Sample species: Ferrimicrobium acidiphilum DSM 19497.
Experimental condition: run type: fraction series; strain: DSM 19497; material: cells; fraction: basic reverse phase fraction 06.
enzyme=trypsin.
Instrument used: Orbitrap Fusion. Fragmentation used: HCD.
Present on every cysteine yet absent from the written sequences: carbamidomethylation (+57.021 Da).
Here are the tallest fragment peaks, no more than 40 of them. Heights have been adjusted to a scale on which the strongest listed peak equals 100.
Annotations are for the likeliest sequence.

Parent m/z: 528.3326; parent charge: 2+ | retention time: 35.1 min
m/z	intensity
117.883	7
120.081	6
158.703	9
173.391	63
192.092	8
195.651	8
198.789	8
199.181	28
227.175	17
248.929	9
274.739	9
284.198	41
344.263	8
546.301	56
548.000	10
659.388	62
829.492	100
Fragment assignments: 546.301 [y6], 659.388 [y7 +L], 829.492 [y9 +GL], 227.175 [b2 +LL], 284.198 [b3 +G], 199.181 [a2]
Suggested sequence: LLGLLGSGAVR [0.90]
Formula: C47H86N14O13; Calculated mass: 1054.6499 Da; Mass error: +0.7 ppm; Share of listed intensity explained: 67%; Precursor neutral mass: 1054.651 Da